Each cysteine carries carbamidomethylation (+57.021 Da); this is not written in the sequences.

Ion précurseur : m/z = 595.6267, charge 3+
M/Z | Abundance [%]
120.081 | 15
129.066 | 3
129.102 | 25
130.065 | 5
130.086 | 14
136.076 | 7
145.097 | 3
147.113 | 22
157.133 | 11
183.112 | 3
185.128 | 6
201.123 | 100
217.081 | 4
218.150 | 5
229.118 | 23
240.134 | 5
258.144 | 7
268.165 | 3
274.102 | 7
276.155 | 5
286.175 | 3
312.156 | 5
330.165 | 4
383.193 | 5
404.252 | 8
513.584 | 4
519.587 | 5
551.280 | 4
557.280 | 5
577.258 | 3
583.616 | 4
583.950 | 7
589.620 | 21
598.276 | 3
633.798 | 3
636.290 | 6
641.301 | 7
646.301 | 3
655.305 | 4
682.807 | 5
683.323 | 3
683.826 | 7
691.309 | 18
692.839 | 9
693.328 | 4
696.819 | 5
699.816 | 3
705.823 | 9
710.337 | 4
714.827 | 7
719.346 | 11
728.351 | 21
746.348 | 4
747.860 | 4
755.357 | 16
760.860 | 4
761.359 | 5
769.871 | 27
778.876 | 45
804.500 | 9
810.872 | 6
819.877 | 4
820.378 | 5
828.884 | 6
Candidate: DLTAILSSVGAEADKEK with a potassium ion in place of a proton (+37.956 Da) (unlocalised)
Assignment confidence: uncertain
Neutral mass: 1783.858 Da
Labelled peaks: 129.066 = int GA; 129.102 = y1-H2O; 130.086 = y1-NH3; 147.113 = y1; 157.133 = int AI-CO; 185.128 = int AI; 201.123 = a2; 229.118 = b2; 258.144 = y2-H2O; 268.165 = int LTA-H2O; 276.155 = y2; 286.175 = int LTA; 312.156 = b3-H2O; 330.165 = b3; 383.193 = b4-H2O; 404.252 = y3; 519.587 = y15+++; 557.280 = y16+++; 589.620 = precursor-H2O+++; 636.290 = y12++; 683.826 = y13-H2O++; 692.839 = y13++; 719.346 = y14-H2O++; 728.351 = y14++; 746.348 = b15-H2O++; 755.357 = b15++; 769.871 = y15-H2O++; 778.876 = y15++; 810.872 = b16-H2O++; 819.877 = b16++; 820.378 = b16++ iso1

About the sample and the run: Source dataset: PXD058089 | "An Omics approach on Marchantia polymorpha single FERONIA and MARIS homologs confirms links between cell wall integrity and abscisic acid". The biological source of the sample is Marchantia polymorpha. Conditions of this sample: run type: fraction series; material: thallus with rhizoids; pooled conditions: Tak-1, Tak-2, Mpfer-1, Mpmri-1; extract: strong cation exchange fractionation; fraction: SCX fraction 6. Digested with trypsin. MS/MS on Q Exactive Plus, fragmentation by HCD.